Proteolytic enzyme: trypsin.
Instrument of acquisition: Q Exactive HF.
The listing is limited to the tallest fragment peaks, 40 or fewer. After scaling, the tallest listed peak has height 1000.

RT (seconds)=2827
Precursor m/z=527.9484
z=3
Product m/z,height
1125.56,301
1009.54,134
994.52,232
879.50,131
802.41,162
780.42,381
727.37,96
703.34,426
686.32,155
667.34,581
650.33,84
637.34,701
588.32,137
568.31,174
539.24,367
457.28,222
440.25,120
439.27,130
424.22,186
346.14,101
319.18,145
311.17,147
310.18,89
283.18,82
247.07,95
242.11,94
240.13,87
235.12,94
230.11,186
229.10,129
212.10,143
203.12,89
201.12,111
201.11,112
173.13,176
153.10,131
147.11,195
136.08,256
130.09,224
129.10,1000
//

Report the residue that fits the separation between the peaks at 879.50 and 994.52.
The observed gap, 115.02, agrees with the residue mass of aspartate (D), 115.03.

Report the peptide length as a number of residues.
Number of residues: 14.

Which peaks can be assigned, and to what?
129.10  y1-H2O
130.09  y1-NH3
136.08  imm. Y
147.11  y1
173.13  int. TV-CO
201.12  int. TV
212.10  int. GAT-H2O
230.11  int. GAT
240.13  b3-NH3
247.07  int. MD
310.18  y2
346.14  int. VMD
424.22  y3
439.27  b5-H2O
440.25  y7 2+
457.28  b5
539.24  y4
588.32  b6
667.34  y5
686.32  b7-NH3
703.34  b7
727.37  y13 2+
780.42  y6
802.41  b8
879.50  y7
994.52  y8
1125.56  y9

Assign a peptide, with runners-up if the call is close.
KGATVMDVLKDNYK
Posterior probability: 99%

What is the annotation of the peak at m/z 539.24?
m/z 539.24 is labelled y4, which refers to the last 4 residues (DNYK), charge 1+.